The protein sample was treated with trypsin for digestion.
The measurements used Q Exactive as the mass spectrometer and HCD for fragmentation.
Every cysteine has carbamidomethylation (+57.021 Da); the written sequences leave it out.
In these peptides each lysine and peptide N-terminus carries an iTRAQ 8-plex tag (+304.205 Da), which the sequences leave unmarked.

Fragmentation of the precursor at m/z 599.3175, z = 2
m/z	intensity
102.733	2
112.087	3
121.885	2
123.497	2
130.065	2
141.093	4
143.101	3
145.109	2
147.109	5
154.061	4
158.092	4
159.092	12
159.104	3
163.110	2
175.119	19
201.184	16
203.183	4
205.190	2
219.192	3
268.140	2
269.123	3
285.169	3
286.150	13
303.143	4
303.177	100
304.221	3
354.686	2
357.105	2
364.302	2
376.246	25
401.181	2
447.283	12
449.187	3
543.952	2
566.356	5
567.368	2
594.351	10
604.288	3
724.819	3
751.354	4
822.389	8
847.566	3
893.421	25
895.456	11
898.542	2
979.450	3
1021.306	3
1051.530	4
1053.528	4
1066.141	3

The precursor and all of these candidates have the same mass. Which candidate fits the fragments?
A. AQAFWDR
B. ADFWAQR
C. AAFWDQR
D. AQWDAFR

C; AAFWDQR. A count of matched b and y ions gives 3 for A, 5 for B, 9 for C and 3 for D.

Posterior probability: 98%
Labelled peaks:
| m/z | ion |
|---|---|
| 112.087 | imm(R-NH3) |
| 158.092 | y1-NH3 |
| 159.092 | imm(W) |
| 175.119 | y1 |
| 285.169 | y2-H2O |
| 286.150 | y2-NH3 |
| 303.177 | y2 |
| 376.246 | b1 |
| 401.181 | y3-NH3 |
| 447.283 | b2 |
| 566.356 | a3 |
| 594.351 | b3 |
| 604.288 | y4 |
| 751.354 | y5 |
| 822.389 | y6 |
| 895.456 | b5 |